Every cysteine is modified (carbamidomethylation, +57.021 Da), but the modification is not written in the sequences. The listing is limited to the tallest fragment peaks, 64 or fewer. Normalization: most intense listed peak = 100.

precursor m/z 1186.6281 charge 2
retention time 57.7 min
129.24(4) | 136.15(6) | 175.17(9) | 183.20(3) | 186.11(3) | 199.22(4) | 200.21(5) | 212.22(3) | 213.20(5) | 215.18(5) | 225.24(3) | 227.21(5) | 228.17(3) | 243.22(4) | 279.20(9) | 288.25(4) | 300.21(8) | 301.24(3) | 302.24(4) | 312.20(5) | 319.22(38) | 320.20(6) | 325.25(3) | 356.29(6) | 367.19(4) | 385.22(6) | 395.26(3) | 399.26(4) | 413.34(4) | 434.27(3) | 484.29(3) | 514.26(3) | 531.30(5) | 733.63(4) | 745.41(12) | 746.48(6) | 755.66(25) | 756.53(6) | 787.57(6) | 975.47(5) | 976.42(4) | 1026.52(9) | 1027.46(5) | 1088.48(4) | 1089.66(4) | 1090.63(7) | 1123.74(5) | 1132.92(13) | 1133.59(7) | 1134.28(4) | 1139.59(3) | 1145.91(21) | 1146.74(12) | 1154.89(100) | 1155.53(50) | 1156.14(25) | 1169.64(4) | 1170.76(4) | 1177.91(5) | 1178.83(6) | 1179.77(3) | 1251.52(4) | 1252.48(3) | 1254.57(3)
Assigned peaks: y1 (175.17), y3 (319.22), y4 (434.27), y7 (745.41), y10 (1090.63), y14 2+ (787.57), b2 (243.22), b3 (300.21), b4 (413.34), b11 (1169.64), y3-NH3 (302.24), y9-H2O (975.47), b2-H2O (225.24), b4-H2O (395.26), a4 (385.22), a5 (484.29), y7 13C (746.48), b11 13C (1170.76)
Putative IDs:
1) ELGLVATDTLRLPM(ox)TPITDSGR, probability 90%
Modified residues: oxidation on M14; Formula: C101H174N28O35S; Precursor mass error: -0.0 ppm; Bond coverage: 10 of 21; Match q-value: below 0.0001; Protein: 4-hydroxy-tetrahydrodipicolinate synthase (dapA, P63944); Protein positions: 258-279; Measured neutral mass: 2371.242 Da; Order not shown by the fragments: E1-L2, V5-D8, T9-R11, P13-T15, P16-T18, S20-G21

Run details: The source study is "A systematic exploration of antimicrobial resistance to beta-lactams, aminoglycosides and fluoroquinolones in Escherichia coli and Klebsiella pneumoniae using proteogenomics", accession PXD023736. Species: Escherichia coli. Experimental condition: material: cell pellet; medium: Mueller-Hinton II broth; time: overnight culture. Proteolytic enzyme: trypsin. Data were collected with HCD fragmentation on Orbitrap Fusion Lumos. MS2 resolution: low (0.5 m/z tolerance).